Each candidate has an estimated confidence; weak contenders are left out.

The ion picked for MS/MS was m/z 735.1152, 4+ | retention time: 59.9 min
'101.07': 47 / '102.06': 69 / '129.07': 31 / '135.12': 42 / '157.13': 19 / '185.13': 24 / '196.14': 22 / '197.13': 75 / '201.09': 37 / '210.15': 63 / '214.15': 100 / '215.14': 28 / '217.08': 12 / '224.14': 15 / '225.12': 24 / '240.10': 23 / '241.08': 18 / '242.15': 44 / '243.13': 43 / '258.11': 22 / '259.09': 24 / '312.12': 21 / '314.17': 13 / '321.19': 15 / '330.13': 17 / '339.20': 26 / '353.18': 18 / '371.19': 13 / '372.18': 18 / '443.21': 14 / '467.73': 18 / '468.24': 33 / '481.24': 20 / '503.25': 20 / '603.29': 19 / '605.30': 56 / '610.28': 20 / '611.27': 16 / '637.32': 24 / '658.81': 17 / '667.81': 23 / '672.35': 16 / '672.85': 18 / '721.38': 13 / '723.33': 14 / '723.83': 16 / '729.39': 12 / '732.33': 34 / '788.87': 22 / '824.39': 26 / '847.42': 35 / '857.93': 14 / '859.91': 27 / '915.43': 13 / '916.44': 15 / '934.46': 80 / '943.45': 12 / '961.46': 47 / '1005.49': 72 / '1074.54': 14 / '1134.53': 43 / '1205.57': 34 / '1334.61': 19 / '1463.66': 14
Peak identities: a2 at 214.15, y8 at 934.46, y9 at 1005.49, imm(E) at 102.06, y2 at 210.15, y5 at 605.30, a1 at 101.07, b8-NH3 at 961.46, b2 at 242.15, int(IE) at 243.13, y10 at 1134.53, y1-H2O at 135.12, int(EA) at 201.09, y7 at 847.42, y11 at 1205.57, y13++ at 732.33, y4 at 468.24, int(IE-CO) at 215.14, y16++ at 859.91, y3 at 339.20, y15++ at 824.39, int(AL) at 185.13, b2-NH3 at 225.12, int(EE) at 259.09, b11-NH3++ at 637.32, int(EQ-H2O) at 240.10, y12++ at 667.81, int(EQ) at 258.11, y14++ at 788.87, int(EEA-H2O) at 312.12, b5-H2O at 610.28, y9++ at 503.25, b4-H2O at 481.24, int(AL-CO) at 157.13, y12 at 1334.61, y11++ at 603.29, b3-H2O at 353.18, int(EE-H2O) at 241.08, b12-H2O++ M+1 at 672.85, y8++ at 467.73, int(LEE) at 372.18, y12-H2O++ at 658.81, int(EEA) at 330.13, y13-H2O++ M+1 at 723.83, b5-NH3 at 611.27, b12-H2O++ at 672.35, y8-H2O at 916.44, b2-H2O at 224.14, y3-H2O at 321.19, b9-NH3 at 1074.54, y13-H2O++ at 723.33, y13 at 1463.66, int(ALEE) at 443.21, b15-H2O++ at 857.93, int(ALE) at 314.17, b3 at 371.19, y17-NH3++ at 915.43, b13-NH3++ at 729.39, int(SE) at 217.08
Plausible peptides: {"QIEQEK[Label:13C(6)]SELQAALEEAEASLEHEEGK[Label:13C(6)]": "99%"}
PTMs: a heavy SILAC label on K6 and a heavy SILAC label on K26
Monoisotopic mass: 2936.4290 Da
Precursor mass error: +0.9 ppm
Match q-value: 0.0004
Protein: Myosin-1 (Myh1, Q5SX40)
Position in protein: 1539-1564
Organism: Mus musculus
Residues the ladder does not order: Q1-I2, Q4-Q10, L20-E21, G25-K26

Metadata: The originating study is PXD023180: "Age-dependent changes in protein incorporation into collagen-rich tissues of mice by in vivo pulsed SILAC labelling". Biological source: Mus musculus. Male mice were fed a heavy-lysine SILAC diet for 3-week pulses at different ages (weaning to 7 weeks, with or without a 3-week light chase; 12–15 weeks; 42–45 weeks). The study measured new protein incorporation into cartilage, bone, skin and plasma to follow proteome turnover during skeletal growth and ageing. Sample conditions: treatment: pulsed SILAC heavy lysine diet. Digestion enzyme: trypsin. The spectra were recorded with HCD fragmentation.